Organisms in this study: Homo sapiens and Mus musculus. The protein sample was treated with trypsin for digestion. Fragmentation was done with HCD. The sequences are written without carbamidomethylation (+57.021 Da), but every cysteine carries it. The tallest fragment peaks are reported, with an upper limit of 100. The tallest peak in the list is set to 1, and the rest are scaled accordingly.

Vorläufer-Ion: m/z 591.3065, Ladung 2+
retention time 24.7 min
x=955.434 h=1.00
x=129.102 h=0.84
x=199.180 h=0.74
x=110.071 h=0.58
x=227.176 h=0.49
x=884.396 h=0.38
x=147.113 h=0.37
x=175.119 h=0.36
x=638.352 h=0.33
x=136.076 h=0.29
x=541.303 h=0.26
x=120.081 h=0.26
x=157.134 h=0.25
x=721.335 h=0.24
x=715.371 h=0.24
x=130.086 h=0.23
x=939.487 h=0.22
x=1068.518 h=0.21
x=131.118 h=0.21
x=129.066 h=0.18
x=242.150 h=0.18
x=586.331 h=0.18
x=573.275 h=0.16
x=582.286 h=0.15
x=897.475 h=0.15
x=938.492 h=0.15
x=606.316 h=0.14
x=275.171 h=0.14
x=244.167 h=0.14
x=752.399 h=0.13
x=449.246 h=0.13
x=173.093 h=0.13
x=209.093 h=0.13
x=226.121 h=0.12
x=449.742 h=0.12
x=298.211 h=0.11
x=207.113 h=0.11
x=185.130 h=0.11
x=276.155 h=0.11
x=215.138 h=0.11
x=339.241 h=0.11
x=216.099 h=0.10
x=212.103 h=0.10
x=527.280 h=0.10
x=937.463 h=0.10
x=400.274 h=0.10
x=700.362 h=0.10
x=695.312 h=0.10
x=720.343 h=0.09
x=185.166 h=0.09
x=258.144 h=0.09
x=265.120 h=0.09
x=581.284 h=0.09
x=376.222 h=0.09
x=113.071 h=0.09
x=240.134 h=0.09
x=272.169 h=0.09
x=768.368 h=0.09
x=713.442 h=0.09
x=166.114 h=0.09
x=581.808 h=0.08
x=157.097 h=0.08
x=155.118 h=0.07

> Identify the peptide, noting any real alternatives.
ILAYDETTQK, probability 0.99

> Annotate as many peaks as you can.
129.102 (y1-H2O) | 130.086 (y1-NH3) | 136.076 (immonium Y) | 147.113 (y1) | 199.180 (a2) | 227.176 (b2) | 258.144 (y2-NH3) | 275.171 (y2) | 298.211 (b3) | 376.222 (y3) | 721.335 (y6) | 884.396 (y7) | 955.434 (y8) | 1068.518 (y9)